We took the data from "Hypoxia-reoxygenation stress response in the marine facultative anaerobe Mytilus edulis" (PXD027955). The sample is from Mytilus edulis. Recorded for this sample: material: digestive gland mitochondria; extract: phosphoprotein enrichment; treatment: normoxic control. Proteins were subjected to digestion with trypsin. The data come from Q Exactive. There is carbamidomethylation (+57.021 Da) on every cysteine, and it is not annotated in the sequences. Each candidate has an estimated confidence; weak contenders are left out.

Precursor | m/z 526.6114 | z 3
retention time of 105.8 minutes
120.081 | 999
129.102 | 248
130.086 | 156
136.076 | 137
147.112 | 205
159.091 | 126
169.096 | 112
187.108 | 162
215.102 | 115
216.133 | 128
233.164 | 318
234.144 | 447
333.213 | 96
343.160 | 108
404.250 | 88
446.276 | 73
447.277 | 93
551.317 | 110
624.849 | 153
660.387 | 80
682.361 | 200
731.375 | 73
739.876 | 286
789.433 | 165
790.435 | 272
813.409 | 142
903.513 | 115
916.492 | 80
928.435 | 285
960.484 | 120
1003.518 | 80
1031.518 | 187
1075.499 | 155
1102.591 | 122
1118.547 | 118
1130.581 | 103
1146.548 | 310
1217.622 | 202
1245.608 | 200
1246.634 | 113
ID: VDDAIRDLEFAVSK [0.99]
Formula: C69H112N18O24
Theoretical neutral mass: 1576.8097 Da
Precursor mass error: +1.7 ppm
Explained intensity: 49%
Bonds covered: 8 of 13
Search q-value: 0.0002
From protein: TOM70 (MEDL_47687, A0A8S3U2T2)
Position in protein: 213-226
Protein's organism: Mytilus edulis
Precursor neutral mass: 1576.812 Da
Order taken from the database: A4-E9
What each peak is: imm(F) 120.081, y1-H2O 129.102, y1-NH3 130.086, y1 147.112, a2 187.108, b2 215.102, y2-H2O 216.133, y2 234.144, y3 333.213, y4 404.250, y5 551.317, y11^2 624.849, y12^2 682.361, y13^2 739.876, b11 1245.608